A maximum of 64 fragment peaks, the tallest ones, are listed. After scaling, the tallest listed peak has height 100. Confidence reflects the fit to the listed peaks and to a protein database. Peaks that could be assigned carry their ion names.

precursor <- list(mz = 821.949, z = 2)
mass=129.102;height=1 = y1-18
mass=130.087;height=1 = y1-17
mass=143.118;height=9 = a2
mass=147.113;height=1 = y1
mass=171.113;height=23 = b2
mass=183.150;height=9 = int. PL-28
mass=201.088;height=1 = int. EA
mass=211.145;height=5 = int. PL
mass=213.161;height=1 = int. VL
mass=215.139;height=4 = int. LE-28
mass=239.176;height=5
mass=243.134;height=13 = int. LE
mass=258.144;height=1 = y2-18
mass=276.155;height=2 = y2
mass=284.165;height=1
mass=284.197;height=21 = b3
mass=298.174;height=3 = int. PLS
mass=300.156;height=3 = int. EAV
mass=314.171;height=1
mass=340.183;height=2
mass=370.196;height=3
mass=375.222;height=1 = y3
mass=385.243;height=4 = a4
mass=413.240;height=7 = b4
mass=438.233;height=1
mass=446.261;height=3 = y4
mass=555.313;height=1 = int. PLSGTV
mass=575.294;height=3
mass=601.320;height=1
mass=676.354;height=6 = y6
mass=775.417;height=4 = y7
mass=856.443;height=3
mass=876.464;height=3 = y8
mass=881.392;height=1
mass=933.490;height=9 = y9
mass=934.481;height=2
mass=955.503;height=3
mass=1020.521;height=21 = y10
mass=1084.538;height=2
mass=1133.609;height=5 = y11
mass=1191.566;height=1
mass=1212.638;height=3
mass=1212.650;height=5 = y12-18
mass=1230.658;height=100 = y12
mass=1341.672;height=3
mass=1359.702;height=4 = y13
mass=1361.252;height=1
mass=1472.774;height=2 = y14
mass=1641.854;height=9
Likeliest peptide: AVLEPLSGTVTEAVEK
How sure: secure, 99%
Could also be: none
Molecular formula: C72H123N17O26
Theoretical neutral mass: 1641.8825 Da
Explained intensity: 86%
Bond coverage: 13 of 15
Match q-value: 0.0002
Protein: Transport protein USO1 (SMACR_09359, A0A8S8ZFR5)
Protein positions: 1560-1575
Precursor neutral mass: 1641.883 Da
Stretches of unproven order: A1-V2, T11-E12

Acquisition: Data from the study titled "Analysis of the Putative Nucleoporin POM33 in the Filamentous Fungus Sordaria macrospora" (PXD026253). The sample under study is from Sordaria macrospora. Sample conditions: material: mycelium; medium: biomalt maize medium (BMM), liquid; time: 3 days growth; extract: anti-TagRFP-T pulldown, in-gel tryptic digest. For digestion, trypsin was used. Mass spectrometer used: Q Exactive HF. Peaks come from MaxQuant's processed lists, in which most multiply charged fragments are given as 1+.